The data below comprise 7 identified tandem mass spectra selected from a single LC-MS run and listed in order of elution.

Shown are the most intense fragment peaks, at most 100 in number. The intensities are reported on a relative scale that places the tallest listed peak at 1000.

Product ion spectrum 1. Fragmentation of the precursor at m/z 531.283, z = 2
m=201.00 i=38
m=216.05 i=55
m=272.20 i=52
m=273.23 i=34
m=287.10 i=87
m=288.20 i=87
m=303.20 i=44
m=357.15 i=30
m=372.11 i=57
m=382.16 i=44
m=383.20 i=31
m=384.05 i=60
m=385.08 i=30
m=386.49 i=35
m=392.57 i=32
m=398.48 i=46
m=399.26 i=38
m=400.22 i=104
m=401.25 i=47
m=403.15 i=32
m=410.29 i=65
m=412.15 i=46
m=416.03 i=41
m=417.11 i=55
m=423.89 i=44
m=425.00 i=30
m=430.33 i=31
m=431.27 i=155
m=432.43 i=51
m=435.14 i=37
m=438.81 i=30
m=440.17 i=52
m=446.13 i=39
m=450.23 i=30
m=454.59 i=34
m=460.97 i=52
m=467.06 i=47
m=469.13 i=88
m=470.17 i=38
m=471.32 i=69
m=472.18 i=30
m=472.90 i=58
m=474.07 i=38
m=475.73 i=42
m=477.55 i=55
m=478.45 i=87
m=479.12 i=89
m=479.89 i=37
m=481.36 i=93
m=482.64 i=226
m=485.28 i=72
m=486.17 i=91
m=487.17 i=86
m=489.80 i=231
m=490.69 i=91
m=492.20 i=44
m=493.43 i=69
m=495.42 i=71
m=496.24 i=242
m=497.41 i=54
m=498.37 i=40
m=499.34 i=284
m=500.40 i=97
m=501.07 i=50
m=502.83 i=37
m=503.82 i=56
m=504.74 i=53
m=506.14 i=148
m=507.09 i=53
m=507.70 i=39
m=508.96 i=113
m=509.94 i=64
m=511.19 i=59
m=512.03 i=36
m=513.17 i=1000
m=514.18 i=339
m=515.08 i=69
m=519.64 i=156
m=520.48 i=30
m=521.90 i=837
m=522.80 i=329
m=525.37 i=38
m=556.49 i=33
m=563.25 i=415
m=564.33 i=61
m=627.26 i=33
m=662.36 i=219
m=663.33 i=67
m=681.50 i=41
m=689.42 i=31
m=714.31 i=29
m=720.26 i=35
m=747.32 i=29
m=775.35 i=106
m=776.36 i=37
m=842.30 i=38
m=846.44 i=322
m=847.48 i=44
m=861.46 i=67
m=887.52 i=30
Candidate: SQALVGASGSGK
Confidence in the match: almost certain
Measured neutral mass: 1060.551 Da
Fragment assignments: 216.05 (b2), 287.10 (b3), 382.16 (b4-H2O), 400.22 (b4), 435.14 (y5), 481.36 (b5-H2O), 499.34 (b5), 500.40 (b5 13C), 506.14 (y6), 507.09 (y6 13C), 521.90 (prec-H2O²⁺), 563.25 (y7), 564.33 (y7 13C), 627.26 (b7), 662.36 (y8), 663.33 (y8 13C), 714.31 (b8), 775.35 (y9), 776.36 (y9 13C), 846.44 (y10), 847.48 (y10 13C)

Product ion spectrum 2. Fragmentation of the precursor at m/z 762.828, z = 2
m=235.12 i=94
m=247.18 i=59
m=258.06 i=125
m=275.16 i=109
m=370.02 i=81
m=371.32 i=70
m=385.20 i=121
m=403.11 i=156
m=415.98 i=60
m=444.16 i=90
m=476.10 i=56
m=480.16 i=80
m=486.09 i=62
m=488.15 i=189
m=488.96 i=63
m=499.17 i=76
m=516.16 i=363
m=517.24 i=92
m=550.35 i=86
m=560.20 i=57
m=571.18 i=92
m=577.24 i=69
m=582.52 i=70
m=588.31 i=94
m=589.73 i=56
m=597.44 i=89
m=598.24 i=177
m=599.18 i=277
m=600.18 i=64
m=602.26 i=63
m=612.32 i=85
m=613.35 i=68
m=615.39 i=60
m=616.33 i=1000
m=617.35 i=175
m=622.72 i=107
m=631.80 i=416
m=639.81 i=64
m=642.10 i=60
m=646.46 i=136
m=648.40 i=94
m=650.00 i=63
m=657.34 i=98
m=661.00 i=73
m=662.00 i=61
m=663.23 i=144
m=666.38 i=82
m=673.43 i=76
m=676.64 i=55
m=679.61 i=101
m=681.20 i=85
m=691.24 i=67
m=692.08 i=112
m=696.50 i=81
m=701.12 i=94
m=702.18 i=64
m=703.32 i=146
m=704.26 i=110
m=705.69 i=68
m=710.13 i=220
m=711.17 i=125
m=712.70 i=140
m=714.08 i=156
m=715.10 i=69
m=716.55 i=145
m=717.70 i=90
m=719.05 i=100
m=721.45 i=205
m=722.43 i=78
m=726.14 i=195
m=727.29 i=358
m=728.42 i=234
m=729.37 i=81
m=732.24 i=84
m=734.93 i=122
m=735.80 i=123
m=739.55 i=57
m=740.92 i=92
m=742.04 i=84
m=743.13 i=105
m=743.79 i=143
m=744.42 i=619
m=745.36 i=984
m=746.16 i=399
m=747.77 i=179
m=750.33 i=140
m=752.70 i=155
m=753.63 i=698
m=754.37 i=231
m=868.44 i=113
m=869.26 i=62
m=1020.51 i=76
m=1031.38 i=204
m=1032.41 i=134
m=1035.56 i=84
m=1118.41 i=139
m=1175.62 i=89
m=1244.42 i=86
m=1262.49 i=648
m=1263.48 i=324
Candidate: YVSGSYDSGEGFEK
Confidence in the match: almost certain
Measured neutral mass: 1523.641 Da
Fragment assignments: 235.12 (a2), 258.06 (y2-H2O), 476.10 (b5-H2O), 480.16 (y4), 516.16 (y9²⁺), 588.31 (y11²⁺), 631.80 (y12²⁺), 657.34 (b6), 666.38 (y6), 753.63 (prec-H2O²⁺), 868.44 (y8), 869.26 (y8 13C), 1031.38 (y9), 1032.41 (y9 13C), 1118.41 (y10), 1175.62 (y11), 1262.49 (y12), 1263.48 (y12 13C)

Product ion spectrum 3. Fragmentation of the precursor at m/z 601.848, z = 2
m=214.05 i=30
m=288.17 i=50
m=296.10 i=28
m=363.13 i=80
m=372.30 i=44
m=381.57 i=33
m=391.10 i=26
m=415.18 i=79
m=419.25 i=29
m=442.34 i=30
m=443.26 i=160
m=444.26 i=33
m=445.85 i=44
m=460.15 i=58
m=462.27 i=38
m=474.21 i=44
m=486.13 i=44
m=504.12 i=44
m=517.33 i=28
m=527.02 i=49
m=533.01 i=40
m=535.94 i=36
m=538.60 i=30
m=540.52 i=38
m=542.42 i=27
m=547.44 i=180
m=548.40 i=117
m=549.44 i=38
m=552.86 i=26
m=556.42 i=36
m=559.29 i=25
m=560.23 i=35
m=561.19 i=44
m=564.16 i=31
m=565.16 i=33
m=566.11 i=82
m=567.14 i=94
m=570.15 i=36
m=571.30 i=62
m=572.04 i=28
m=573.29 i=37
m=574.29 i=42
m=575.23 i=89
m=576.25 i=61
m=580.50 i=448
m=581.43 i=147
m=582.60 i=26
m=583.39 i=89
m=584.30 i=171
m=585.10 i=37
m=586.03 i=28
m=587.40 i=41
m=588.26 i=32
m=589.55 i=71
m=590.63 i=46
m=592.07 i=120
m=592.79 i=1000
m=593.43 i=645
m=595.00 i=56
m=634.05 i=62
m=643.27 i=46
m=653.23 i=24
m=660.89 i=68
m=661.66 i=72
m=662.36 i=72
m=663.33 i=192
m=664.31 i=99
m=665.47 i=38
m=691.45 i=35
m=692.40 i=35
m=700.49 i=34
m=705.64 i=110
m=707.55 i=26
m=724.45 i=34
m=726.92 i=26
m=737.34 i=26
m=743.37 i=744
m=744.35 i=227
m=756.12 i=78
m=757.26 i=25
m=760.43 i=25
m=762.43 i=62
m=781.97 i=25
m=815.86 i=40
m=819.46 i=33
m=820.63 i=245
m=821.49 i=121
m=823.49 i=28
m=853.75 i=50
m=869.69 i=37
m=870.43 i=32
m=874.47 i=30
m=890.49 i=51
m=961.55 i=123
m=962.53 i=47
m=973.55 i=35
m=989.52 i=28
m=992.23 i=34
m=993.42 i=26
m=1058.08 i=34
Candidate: QIAFPLAVTSR
Confidence in the match: almost certain
Measured neutral mass: 1201.681 Da
Fragment assignments: 214.05 (a2), 296.10 (b3-NH3), 363.13 (y3), 443.26 (b4-NH3), 460.15 (b4), 462.27 (y4), 592.79 (prec-H2O²⁺), 724.45 (b7-NH3), 743.37 (y7), 744.35 (y7 13C), 823.49 (b8-NH3), 890.49 (y8), 961.55 (y9), 962.53 (y9 13C)

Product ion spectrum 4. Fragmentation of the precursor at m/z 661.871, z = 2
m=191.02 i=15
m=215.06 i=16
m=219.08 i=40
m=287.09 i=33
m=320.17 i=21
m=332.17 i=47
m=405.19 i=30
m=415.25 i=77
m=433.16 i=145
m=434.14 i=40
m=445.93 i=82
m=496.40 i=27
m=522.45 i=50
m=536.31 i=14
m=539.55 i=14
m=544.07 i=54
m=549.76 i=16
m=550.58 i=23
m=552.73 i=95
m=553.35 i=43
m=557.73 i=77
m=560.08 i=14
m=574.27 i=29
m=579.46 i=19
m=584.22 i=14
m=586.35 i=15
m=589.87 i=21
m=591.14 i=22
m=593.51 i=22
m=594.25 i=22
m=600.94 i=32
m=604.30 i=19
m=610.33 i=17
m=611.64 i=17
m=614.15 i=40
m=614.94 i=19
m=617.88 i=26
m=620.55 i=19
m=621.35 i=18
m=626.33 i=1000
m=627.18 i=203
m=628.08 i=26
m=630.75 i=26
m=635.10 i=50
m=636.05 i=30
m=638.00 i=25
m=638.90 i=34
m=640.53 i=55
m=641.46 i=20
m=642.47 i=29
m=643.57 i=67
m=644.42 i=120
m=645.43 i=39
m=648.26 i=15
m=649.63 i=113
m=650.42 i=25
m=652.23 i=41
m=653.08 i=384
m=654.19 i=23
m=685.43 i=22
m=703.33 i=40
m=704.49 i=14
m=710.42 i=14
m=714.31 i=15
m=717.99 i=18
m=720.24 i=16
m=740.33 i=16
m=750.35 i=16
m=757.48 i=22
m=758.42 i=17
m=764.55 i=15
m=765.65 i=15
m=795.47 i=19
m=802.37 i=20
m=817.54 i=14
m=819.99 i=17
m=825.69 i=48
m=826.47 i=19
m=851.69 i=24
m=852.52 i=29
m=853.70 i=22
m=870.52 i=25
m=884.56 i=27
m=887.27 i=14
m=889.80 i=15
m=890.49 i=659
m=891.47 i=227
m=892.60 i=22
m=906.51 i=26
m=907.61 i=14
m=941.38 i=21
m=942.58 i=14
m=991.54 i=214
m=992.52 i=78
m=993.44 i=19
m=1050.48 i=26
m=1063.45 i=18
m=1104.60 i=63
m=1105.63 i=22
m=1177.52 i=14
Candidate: FALTPEQYILK
Confidence in the match: highly likely
Measured neutral mass: 1321.727 Da
Fragment assignments: 219.08 (b2), 332.17 (b3), 405.19 (a4), 415.25 (b4-H2O), 433.16 (b4), 434.14 (b4 13C), 445.93 (y7²⁺), 552.73 (y9²⁺), 653.08 (prec-H2O²⁺), 890.49 (y7), 891.47 (y7 13C), 991.54 (y8), 992.52 (y8 13C), 1104.60 (y9), 1105.63 (y9 13C)

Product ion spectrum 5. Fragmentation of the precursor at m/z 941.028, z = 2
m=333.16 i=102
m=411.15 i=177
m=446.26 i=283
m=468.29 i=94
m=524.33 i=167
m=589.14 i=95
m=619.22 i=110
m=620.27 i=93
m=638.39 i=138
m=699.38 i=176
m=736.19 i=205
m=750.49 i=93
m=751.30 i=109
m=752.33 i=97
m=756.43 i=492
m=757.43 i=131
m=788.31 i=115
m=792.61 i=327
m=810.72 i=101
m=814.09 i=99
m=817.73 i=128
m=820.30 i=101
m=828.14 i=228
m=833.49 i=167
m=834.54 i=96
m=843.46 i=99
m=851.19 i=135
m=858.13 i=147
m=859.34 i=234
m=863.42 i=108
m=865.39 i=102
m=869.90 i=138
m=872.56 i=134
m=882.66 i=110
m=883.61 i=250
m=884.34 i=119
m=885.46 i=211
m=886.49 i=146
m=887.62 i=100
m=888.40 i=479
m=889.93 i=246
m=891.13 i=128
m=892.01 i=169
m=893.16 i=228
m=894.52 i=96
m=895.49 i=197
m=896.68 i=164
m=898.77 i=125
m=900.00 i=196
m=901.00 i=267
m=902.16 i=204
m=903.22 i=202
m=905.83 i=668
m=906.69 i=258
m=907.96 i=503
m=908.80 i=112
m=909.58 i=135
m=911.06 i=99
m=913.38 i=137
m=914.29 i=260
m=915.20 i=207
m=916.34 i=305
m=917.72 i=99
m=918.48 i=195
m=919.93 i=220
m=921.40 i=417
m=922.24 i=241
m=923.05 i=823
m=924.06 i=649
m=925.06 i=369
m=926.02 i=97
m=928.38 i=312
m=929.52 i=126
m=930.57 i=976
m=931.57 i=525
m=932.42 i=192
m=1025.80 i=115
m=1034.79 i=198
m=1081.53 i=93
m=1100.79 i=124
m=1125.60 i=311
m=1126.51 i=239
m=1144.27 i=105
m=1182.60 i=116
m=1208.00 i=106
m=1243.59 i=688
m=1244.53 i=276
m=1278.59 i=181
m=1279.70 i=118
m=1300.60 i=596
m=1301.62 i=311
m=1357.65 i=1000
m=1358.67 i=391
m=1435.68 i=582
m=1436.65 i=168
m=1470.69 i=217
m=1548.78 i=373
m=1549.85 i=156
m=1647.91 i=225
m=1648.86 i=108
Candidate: IIALLGGPC[Carbamidomethyl]TEGPGVIVSK
Confidence in the match: almost certain
Measured neutral mass: 1880.041 Da
Fragment assignments: 333.16 (y3), 411.15 (b4), 446.26 (y4), 524.33 (b5), 638.39 (b7), 699.38 (y7), 756.43 (y8), 757.43 (y8 13C), 792.61 (y16²⁺), 828.14 (y17²⁺), 885.46 (y9), 886.49 (y9 13C), 895.49 (b9), 1125.60 (b11), 1126.51 (b11 13C), 1182.60 (b12), 1243.59 (y12), 1244.53 (y12 13C), 1300.60 (y13), 1301.62 (y13 13C), 1357.65 (y14), 1358.67 (y14 13C), 1435.68 (b15), 1436.65 (b15 13C), 1470.69 (y15), 1548.78 (b16), 1549.85 (b16 13C), 1647.91 (b17), 1648.86 (b17 13C)

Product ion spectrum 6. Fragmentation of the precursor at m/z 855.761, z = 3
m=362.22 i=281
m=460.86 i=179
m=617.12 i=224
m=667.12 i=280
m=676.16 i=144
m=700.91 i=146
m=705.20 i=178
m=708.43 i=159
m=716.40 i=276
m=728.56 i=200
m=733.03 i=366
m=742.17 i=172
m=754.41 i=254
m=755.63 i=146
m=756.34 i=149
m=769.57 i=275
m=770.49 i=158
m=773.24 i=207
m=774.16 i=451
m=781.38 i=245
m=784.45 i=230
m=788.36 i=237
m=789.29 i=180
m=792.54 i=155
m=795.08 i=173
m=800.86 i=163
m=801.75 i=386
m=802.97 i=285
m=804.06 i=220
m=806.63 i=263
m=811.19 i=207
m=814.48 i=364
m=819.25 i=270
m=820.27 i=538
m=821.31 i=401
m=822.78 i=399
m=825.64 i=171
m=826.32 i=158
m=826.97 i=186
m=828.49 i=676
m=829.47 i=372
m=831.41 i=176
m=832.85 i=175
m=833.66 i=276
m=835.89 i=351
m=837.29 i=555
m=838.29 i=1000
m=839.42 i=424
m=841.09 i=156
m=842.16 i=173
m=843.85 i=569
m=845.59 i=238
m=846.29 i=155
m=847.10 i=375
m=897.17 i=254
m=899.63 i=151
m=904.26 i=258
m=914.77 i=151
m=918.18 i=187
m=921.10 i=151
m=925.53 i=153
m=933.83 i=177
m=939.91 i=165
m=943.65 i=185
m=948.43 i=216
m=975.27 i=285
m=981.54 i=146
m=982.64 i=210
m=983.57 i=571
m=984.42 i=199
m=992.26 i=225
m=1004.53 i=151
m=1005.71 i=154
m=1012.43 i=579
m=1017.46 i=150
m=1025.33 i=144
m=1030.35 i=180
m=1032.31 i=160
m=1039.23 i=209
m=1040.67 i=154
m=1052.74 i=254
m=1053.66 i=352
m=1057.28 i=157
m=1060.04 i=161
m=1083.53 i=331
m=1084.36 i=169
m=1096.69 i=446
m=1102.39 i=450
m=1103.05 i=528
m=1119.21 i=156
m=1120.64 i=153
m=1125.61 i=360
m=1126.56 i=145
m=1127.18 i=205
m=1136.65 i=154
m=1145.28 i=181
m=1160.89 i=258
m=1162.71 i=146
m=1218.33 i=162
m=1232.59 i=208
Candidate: YIVAGLVGSC[Carbamidomethyl]VISYAC[Carbamidomethyl]DYIVSQK
Confidence in the match: highly likely
Measured neutral mass: 2564.261 Da
Fragment assignments: 362.22 (y3), 617.12 (b12²⁺ or b6), 716.40 (b7), 733.03 (b14-H2O²⁺), 742.17 (b14²⁺), 897.17 (y15²⁺), 925.53 (y16²⁺), 975.27 (y17²⁺), 1012.43 (y8), 1060.04 (y19²⁺), 1083.53 (y9), 1084.36 (y9 13C), 1102.39 (b20²⁺), 1145.28 (y21²⁺), 1232.59 (b12)

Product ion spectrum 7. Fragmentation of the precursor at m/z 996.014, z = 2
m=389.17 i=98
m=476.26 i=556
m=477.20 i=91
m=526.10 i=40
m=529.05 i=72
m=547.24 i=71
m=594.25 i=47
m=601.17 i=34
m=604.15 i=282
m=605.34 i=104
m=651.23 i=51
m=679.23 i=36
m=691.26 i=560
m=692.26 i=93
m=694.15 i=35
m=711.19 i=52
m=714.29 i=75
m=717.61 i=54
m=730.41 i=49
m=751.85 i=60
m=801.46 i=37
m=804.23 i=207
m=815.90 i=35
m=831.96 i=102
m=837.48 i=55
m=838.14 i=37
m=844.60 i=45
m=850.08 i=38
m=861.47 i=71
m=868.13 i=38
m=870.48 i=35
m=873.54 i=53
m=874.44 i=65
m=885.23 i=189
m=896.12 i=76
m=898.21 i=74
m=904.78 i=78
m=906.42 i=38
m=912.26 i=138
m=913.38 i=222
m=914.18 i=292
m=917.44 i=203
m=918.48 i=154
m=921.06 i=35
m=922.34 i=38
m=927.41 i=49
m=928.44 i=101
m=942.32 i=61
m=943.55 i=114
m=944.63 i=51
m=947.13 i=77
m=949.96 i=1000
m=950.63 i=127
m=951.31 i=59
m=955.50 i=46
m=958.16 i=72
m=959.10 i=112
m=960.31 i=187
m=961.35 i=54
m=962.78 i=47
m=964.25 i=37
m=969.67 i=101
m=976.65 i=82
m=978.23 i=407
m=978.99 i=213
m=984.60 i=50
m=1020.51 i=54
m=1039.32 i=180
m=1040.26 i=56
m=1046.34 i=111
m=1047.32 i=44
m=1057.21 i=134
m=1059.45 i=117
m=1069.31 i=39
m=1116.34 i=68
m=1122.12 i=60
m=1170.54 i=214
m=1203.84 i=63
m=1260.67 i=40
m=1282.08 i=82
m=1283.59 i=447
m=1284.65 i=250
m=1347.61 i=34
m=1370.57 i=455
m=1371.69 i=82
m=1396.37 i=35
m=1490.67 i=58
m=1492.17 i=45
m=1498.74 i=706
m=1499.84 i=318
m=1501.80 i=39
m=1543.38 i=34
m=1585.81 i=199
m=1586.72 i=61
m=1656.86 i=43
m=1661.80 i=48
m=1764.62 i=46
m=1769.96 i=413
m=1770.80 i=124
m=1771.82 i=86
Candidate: QASITTELTEIISGASALEG
Confidence in the match: almost certain
Measured neutral mass: 1990.013 Da
Fragment assignments: 389.17 (y4), 476.26 (y5), 477.20 (y5 13C), 547.24 (y6), 604.15 (y7), 605.34 (y7 13C), 691.26 (y8), 692.26 (y8 13C), 714.29 (b7-NH3), 804.23 (y9), 917.44 (y10), 927.41 (b9-H2O), 928.44 (b9-NH3), 1046.34 (y11), 1047.32 (y11 13C), 1170.54 (b11-NH3), 1260.67 (y13), 1283.59 (b12-NH3), 1284.65 (b12-NH3 13C), 1370.57 (b13-NH3), 1371.69 (b13-NH3 13C), 1490.67 (y15), 1498.74 (b15-NH3), 1499.84 (b15-NH3 13C), 1585.81 (b16-NH3), 1586.72 (b16-NH3 13C), 1656.86 (b17-NH3), 1769.96 (b18-NH3), 1770.80 (b18-NH3 13C)

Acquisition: Digested with trypsin. Fragmentation used: CID. MS2 resolution: low (0.5 m/z tolerance).